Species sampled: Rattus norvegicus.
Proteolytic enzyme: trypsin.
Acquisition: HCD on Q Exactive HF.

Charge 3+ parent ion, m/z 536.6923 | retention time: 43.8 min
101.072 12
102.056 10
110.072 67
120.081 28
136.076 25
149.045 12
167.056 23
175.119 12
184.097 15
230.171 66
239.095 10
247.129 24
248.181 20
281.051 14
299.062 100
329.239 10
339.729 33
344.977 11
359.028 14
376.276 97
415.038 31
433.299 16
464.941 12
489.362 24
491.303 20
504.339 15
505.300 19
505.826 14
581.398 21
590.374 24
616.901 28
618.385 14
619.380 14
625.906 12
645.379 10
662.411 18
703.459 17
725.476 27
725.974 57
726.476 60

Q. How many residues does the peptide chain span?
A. Peptide length = 10 residues.

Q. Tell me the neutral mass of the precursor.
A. Computed: 1607.055 Da. Method: (m/z − 1.00728) × 3.

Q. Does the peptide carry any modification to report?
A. Yes, it bears a TMT 6/10/11-plex tag on the N-terminus and a TMT 6/10/11-plex tag on K10.

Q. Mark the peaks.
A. 376.276 is y1 | 491.303 is y2 | 590.374 is y3 | 703.459 is y4 | 505.826 is y7^2 | 329.239 is b1 | 616.901 is b9^2 | 581.398 is b3-17 | 339.729 is b4-17^2 | 230.171 is cleaved tag

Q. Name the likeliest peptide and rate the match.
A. [+229.1629]-VIRPPLLVDK[+229.1629]
How sure: 99%

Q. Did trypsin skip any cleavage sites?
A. No, none.

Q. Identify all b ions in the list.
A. b1 and b9.

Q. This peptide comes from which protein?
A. Pleckstrin homology domain-containing family G member 5 (Plekhg5, Q6RFZ7), residues 662 to 671; number of other genes with the same peptide: 1.

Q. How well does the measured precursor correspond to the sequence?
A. Taking 536.6919 as the calculated m/z, the error equals +0.7 ppm.